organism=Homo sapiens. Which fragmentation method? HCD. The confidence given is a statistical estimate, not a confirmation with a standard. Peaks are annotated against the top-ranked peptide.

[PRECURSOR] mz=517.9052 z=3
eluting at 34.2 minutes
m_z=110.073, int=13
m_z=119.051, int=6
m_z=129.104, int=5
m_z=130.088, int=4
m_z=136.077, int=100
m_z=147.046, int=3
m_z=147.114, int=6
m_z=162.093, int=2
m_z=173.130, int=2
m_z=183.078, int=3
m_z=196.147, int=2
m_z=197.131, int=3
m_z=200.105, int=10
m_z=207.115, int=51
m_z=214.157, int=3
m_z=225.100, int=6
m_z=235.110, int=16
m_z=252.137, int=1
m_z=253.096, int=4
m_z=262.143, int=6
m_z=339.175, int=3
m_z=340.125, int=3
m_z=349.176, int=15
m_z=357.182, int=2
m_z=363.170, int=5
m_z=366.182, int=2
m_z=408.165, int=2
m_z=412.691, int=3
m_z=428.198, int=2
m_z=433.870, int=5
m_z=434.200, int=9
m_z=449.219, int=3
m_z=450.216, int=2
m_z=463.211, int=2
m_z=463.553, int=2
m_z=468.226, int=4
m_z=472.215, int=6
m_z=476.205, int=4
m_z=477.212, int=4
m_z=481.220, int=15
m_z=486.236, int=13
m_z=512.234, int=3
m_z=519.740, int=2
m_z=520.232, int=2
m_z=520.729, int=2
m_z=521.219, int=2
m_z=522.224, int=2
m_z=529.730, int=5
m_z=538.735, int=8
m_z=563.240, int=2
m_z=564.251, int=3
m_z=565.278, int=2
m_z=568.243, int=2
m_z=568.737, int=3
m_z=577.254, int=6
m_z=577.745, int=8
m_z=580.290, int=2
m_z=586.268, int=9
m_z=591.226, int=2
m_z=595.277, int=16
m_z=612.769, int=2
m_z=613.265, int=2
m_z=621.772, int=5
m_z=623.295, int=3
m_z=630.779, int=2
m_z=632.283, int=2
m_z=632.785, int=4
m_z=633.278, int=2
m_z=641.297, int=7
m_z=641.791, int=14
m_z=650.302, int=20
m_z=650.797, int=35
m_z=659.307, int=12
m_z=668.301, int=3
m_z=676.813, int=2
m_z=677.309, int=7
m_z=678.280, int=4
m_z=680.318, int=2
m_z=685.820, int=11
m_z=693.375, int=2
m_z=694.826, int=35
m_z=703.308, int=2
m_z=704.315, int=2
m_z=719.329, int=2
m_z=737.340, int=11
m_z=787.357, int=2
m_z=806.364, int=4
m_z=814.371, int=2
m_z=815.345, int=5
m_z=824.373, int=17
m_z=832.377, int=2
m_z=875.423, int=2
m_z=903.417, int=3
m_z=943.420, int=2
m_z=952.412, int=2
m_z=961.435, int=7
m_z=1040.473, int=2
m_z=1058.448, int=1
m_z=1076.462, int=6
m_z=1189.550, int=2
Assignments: 147.114 -> y1 | 262.143 -> y2 | 349.176 -> y3 | 486.236 -> y4 | 623.295 -> y5 | 680.318 -> y6 | 737.340 -> y7 | 824.373 -> y8 | 412.691 -> y8^2 | 961.435 -> y9 | 481.220 -> y9^2 | 1076.462 -> y10 | 538.735 -> y10^2 | 1189.550 -> y11 | 595.277 -> y11^2 | 659.307 -> y12^2 | 694.826 -> y13^2 | 463.553 -> y13^3 | 235.110 -> b2 | 363.170 -> b3 | 703.308 -> b13^2 | 129.104 -> y1-H2O | 130.088 -> y1-NH3 | 468.226 -> y4-H2O | 719.329 -> y7-H2O | 806.364 -> y8-H2O | 943.420 -> y9-H2O | 472.215 -> y9-H2O^2 | 1058.448 -> y10-H2O | 529.730 -> y10-H2O^2 | 586.268 -> y11-H2O^2 | 650.302 -> y12-H2O^2 | 650.797 -> y12-NH3^2 | 685.820 -> y13-H2O^2 | 207.115 -> a2 | 512.234 -> p-NH3^3 | 200.105 -> AQ internal | 225.100 -> HS internal | 253.096 -> DH internal | 357.182 -> QLD internal | 366.182 -> LDH internal | 110.073 -> immonium H | 136.077 -> immonium Y
Possible peptides:
#1 YAQLDHSGGHHSDK | confident, 99%
Modifications: none | Formula: C65H94N22O23 | Monoisotopic mass: 1550.6862 Da | Explained intensity: 74% | Cleavages seen: 13 of 13 | Stretches of unproven order: none